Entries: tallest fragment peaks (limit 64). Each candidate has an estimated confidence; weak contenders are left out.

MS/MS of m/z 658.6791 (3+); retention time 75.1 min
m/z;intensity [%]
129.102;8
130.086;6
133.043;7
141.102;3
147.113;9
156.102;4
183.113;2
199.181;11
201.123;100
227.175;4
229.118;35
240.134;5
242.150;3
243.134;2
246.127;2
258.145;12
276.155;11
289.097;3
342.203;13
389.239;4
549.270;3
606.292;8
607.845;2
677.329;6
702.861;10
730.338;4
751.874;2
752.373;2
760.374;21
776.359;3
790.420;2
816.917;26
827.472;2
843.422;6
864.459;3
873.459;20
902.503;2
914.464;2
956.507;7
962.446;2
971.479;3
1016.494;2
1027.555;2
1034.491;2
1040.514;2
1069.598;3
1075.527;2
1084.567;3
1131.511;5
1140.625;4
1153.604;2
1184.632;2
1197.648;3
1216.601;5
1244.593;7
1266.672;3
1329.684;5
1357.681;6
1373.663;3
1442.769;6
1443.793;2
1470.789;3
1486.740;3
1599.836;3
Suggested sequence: DILLDTIRDEIAGC(cam)IEK [99%]
Mods: carbamidomethylation on C14 | Molecular formula: C84H144N22O30S | Theoretical neutral mass: 1973.0139 Da | Organism: Homo sapiens | Order taken from the database: D1-I2, T6-R8, D9-E10
Assigned peaks: 129.102 [y1-H2O], 130.086 [y1-NH3], 133.043 [immonium C(cam)], 147.113 [y1], 199.181 [int. IL-CO], 201.123 [a2], 227.175 [int. IL], 229.118 [b2], 242.150 [int. IAG], 243.134 [int. EI], 258.145 [y2-H2O], 276.155 [y2], 289.097 [int. AGC(cam)], 342.203 [b3], 389.239 [y3], 549.270 [y4], 606.292 [y5], 677.329 [y6], 702.861 [y12++], 760.374 [y13++], 790.420 [y7], 816.917 [y14++], 864.459 [y15-H2O++], 873.459 [y15++], 914.464 [b16++], 1034.491 [y9]

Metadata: Biological source: Homo sapiens. The sample: clinical group: histologically normal; time: adult; material: monocytes; extract: basic reversed-phase peptide fractionation; method: basic reversed-phase fractionation, LTQ Orbitrap Elite; fraction: 13. The peptide ions were fragmented by HCD.